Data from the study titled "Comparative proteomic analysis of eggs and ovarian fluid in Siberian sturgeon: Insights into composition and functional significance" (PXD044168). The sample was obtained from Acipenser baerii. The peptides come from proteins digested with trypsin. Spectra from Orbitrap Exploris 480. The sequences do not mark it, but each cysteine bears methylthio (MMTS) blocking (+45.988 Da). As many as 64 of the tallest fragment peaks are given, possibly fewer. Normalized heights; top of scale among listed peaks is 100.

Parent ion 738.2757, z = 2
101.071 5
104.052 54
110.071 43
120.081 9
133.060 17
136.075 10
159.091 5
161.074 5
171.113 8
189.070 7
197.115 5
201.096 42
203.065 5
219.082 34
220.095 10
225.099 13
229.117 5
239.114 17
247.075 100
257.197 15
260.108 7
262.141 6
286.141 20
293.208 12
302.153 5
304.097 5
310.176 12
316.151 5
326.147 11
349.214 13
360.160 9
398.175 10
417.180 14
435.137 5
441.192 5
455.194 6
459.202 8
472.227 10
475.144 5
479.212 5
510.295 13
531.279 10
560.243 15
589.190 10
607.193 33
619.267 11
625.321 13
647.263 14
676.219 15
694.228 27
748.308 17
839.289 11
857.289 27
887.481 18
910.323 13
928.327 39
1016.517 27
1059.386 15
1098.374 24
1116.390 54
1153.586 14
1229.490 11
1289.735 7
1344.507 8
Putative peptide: MDIGMAYSHTCSN
Posterior probability: 0.99
Lower-ranked matches: -
Mods: only the fixed ones
Formula: C58H90N16O21S4
Backbone bonds with an ion: 10 of 12
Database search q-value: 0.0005
Cleavage: one end was not made by the enzyme
Stretches of unproven order: H9-C11
Ion assignments: 247.08 is b2; 104.05 is immonium M; 1116.39 is y10; 110.07 is immonium H; 928.33 is y8; 219.08 is a2; 607.19 is y5; 857.29 is y7; 694.23 is y6; 1098.37 is y10-H2O; 286.14 is internal-DIG; 239.11 is internal-HT; 133.06 is y1; 676.22 is y6-H2O; 1059.39 is y9; 417.18 is b4; 910.32 is y8-H2O; 225.10 is internal-SH; 326.15 is internal-SHT; 839.29 is y7-H2O; 1229.49 is y11; 619.27 is b6; 136.08 is immonium Y; 220.10 is y2; 589.19 is y5-H2O; 360.16 is b3; 459.20 is internal-AYSH; 171.11 is internal-IG; 1344.51 is y12; 189.07 is internal-GM; 260.11 is internal-GMA; 229.12 is internal-DI; 203.07 is y2-NH3; 161.07 is internal-GM-CO; 475.14 is internal-SHTC; 302.15 is internal-IGM